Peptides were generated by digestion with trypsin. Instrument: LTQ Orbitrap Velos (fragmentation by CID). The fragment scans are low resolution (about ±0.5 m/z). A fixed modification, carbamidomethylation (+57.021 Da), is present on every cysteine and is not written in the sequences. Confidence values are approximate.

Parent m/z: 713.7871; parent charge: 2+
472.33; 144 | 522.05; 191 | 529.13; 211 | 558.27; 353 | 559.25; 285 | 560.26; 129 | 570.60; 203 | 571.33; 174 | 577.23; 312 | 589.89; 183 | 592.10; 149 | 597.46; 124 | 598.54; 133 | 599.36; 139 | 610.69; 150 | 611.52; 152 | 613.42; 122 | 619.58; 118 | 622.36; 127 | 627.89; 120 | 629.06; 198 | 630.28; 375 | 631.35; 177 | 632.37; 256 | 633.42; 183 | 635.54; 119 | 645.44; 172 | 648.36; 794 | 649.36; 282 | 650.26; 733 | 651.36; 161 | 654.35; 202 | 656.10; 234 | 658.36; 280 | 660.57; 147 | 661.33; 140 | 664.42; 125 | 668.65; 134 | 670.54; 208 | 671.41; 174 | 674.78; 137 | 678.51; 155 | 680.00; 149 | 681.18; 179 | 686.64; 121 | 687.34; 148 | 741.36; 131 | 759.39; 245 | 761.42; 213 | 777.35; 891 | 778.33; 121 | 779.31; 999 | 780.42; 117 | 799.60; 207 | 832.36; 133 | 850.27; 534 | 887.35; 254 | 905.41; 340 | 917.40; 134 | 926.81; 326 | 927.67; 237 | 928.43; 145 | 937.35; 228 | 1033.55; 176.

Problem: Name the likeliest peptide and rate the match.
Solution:
1. DDYQGAEASNQQT (confidence 0.99)

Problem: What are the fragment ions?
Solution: 577.23 y5+ | 648.36 y6+ | 649.36 y6+ isotope | 650.26 b6+ | 651.36 b6+ isotope | 777.35 y7+ | 778.33 y7+ isotope | 779.31 b7+ | 780.42 b7+ isotope | 832.36 b8-H2O+ | 850.27 b8+ | 887.35 y9-H2O+ | 905.41 y9+ | 937.35 b9+ | 1033.55 y10+